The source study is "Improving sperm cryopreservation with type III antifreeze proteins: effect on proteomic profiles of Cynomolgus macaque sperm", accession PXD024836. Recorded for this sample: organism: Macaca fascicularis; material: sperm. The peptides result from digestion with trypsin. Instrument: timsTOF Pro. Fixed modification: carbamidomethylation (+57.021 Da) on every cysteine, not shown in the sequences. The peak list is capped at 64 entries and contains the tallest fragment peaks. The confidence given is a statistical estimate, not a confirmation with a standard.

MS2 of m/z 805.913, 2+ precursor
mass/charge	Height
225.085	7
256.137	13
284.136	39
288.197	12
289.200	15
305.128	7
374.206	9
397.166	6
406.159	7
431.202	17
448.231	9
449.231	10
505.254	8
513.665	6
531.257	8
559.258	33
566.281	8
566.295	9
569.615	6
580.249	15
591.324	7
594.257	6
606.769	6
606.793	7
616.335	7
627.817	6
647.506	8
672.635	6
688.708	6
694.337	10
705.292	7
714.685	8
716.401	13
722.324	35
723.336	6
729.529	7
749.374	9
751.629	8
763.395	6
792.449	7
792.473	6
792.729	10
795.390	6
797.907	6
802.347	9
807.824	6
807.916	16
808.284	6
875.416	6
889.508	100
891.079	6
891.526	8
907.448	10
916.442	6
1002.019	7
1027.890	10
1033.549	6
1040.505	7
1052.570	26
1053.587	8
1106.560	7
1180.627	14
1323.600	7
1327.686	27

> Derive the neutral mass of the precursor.
1609.811 Da, where the mass equals 2 times (m/z − 1.00728).

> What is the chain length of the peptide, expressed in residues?
12 residues.

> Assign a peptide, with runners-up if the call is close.
PWFQYPIIYDIR, 99%

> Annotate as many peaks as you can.
- 288.20: y2
- 566.30: y4
- 792.47: y6
- 889.51: y7
- 1052.57: y8
- 1180.63: y9
- 1327.69: y10
- 284.14: b2
- 431.20: b3
- 559.26: b4
- 722.32: b5
- 705.29: b5-17
- 802.35: b6-17
- 374.21: YPI internal